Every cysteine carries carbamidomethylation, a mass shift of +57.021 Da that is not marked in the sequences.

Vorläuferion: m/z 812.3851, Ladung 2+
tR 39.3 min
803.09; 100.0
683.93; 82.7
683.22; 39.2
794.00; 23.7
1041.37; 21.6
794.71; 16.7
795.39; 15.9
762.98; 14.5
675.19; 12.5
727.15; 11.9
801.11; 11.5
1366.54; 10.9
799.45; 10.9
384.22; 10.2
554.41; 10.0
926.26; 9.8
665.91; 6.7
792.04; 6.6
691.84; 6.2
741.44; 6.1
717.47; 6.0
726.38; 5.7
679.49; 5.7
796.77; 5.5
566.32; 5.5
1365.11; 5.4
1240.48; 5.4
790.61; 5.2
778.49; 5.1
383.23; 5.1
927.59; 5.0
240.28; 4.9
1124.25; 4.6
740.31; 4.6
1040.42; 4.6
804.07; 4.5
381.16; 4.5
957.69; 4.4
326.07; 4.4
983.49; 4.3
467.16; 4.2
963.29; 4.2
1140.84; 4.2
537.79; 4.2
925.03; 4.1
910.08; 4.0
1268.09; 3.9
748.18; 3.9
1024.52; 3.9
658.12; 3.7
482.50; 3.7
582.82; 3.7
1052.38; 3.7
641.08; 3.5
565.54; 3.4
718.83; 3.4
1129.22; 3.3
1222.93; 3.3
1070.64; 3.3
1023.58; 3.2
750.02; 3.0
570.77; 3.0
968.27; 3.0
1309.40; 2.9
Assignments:
mz,ion
384.22,y4
554.41,y6
1041.37,y12
570.77,y13²⁺
1366.54,y15
683.93,y15²⁺
1240.48,b13
795.39,y9-H2O
1023.58,y12-H2O
1024.52,y12-NH3
240.28,b2-H2O
467.16,b4-NH3
566.32,b5-NH3
679.49,b6-H2O
1052.38,b11-H2O
803.09,precursor-H2O²⁺
Likeliest peptide: QEPEVNGGSGDAVSSGK[Label:13C(6)]
Conf.: near certain, 99%
Next best: none close
Molecular formula: C58[13C]6H104N20O29; Calculated mass: 1622.7479 Da; Share of listed intensity explained: 47%; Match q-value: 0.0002; Organism: Mus musculus

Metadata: Source species: Mus musculus. Experimental condition: strain: TtT/GF; material: cultured cells; silac mix: vehicle (light) and SB431542 TGFβ receptor I inhibitor (heavy); fraction: fraction 1. The protease used was trypsin. Spectrometer: LTQ Orbitrap. MS2 resolution: low (0.5 m/z tolerance).